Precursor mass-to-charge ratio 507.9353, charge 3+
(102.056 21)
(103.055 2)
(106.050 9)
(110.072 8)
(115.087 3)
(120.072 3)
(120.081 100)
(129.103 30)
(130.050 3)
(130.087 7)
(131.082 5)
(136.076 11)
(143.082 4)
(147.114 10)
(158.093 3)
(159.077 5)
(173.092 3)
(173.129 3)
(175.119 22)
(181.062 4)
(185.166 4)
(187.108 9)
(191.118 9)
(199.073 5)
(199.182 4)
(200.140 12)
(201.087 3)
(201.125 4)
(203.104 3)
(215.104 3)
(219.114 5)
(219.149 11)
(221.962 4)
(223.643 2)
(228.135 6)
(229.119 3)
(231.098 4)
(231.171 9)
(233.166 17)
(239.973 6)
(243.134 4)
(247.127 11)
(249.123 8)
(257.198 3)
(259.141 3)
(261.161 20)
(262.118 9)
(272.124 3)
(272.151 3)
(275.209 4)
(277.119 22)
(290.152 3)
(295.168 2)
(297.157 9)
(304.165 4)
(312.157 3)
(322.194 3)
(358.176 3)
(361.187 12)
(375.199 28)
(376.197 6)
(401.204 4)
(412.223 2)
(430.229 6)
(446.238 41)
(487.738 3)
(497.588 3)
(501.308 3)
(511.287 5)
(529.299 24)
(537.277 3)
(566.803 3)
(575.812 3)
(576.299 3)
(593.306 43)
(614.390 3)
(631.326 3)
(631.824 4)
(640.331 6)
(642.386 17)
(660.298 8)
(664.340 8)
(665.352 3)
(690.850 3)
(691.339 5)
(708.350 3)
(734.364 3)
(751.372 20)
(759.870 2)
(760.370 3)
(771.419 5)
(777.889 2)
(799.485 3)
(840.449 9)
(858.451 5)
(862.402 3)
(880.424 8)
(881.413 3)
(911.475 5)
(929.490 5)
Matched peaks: imm(E) 102.056 | int AA-CO 115.087 | imm(F) 120.081 | int SA-CO 131.082 | int AA 143.082 | y1-NH3 158.093 | int SA 159.077 | int AT 173.092 | y1 175.119 | int AF-CO 191.118 | b2 200.140 | int AE 201.087 | int EV-CO 201.125 | int TE-CO 203.104 | y4-NH3^2 215.104 | int AF 219.114 | int EV 229.119 | int TE 231.098 | int LE 243.134 | int AAE 272.124 | int AFA 290.152 | y5^2 297.157 | y2 304.165 | y3-NH3 358.176 | int AFAA 361.187 | y3 375.199 | y7^2 376.197 | int ATEV 401.204 | b4-H2O 412.223 | b4 430.229 | y4 446.238 | a5 501.308 | b5-H2O 511.287 | b5 529.299 | y5 593.306 | a6 614.390 | b6 642.386 | y6 664.340 | y7 751.372 | b7 771.419 | b8-H2O 840.449 | b8 858.451 | y8-H2O 862.402 | y8 880.424 | b9-H2O 911.475 | b9 929.490
Candidate: KATEVLESAFAAER (99%)
Modified residues: none | Formula: C66H108N18O23 | Protein: C-CAP/cofactor C-like domain-containing protein (AXG93_613s1030, A0A176VNS2) | Organism: Marchantia polymorpha | Specificity: one end was not made by the enzyme

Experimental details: Species of origin: Marchantia polymorpha. Peptides were produced with trypsin as the protease. The peptide ions were fragmented by HCD; the mass spectrometer was Q Exactive.